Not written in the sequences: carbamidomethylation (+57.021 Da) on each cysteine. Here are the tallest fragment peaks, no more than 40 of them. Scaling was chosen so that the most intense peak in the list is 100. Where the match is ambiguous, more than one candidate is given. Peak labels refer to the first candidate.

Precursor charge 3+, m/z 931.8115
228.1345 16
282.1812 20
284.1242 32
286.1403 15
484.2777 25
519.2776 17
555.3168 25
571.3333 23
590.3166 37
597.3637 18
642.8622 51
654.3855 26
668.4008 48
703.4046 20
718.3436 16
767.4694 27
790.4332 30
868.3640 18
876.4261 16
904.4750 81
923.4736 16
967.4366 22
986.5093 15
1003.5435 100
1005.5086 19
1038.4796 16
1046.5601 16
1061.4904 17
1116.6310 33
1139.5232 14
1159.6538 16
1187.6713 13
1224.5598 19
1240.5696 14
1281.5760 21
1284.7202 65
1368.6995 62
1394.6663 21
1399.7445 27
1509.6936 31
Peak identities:
519.2776: y5
590.3166: y6 +A
703.4046: y7 +I
790.4332: y8 +S
904.4750: y9 +N
1003.5435: y10 +V
1116.6310: y11 +I
1187.6713: y12 +A
1284.7202: y13 +P
642.8622: y13 2+
1399.7445: y14 +D
718.3436: b7
1061.4904: b11
1224.5598: b12 +Y
1281.5760: b13 +G
1394.6663: b14 +I
1509.6936: b15 +D
986.5093: y10-NH3
282.1812: internal PAI
284.1242: internal DPA
286.1403: internal GID
Candidate sequences: {"LSGEALM(+15.99)GTQGYGIDPAIVNSIASDVAK": "probable, 90%"}
Modifications: oxidation on M7; Calculated mass: 2792.3902 Da; Matched intensity: 61%; Bond coverage: 14 of 27; Precursor neutral mass: 2792.413 Da

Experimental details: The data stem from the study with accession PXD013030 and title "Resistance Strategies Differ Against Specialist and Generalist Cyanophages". Sample details: organism: Synechococcus; treatment: cyanophage infection. Protein cleavage by trypsin. The spectra come from Q Exactive, and fragmentation was by HCD.